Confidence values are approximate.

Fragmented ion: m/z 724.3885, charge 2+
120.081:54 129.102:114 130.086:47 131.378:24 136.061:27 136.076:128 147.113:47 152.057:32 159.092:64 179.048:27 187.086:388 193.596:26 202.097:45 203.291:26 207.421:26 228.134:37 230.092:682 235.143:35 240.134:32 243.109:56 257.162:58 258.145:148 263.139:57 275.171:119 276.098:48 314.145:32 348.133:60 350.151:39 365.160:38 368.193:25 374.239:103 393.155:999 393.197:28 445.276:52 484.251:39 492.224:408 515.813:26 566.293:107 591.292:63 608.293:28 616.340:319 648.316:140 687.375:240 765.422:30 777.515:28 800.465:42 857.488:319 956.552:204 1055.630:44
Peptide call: (carb)-WYVVGLAGNAVQK (confidence 90%)
Modified residues: carbamylation on the N-terminus
Chemical formula: C67H102N18O18
Calculated monoisotopic mass: 1446.7619 Da
Precursor mass error: +0.3 ppm
Bonds covered: 11 of 12
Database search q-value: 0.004
Peak annotations: 129.102 -> y1-H2O, 130.086 -> y1-NH3, 136.076 -> imm Y, 147.113 -> y1, 159.092 -> imm W, 202.097 -> a1, 228.134 -> internal-VQ, 230.092 -> b1, 235.143 -> internal-YV-CO, 243.109 -> internal-AGN, 257.162 -> y2-H2O, 258.145 -> y2-NH3, 263.139 -> internal-YV, 275.171 -> y2, 314.145 -> internal-AGNA, 365.160 -> a2, 374.239 -> y3, 393.155 -> b2, 445.276 -> y4, 492.224 -> b3, 591.292 -> b4, 616.340 -> y6, 648.316 -> b5, 687.375 -> y7, 800.465 -> y8, 857.488 -> y9, 956.552 -> y10

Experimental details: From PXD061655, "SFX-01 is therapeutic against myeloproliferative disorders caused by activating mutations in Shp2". Origin (species): Mus musculus. The study tests whether the sulforaphane complex SFX-01 inhibits hyperactive Shp2 in a Ptpn11 D61G mouse model of Noonan syndrome. For phosphoproteomics, CD11b+ myeloid bone marrow cells from wild-type or Ptpn11 D61G heterozygous mice were treated with PBS or 10 µM SFX-01 for 2 h, and their phosphopeptides were profiled. Sample conditions: material: CD11b+ myeloid bone marrow cells; genotype: Ptpn11 D61G heterozygous; time: 2 h; medium: serum-free medium; extract: TiO2-enriched phosphopeptides. Protein digestion was performed with trypsin. These spectra were measured on Q Exactive.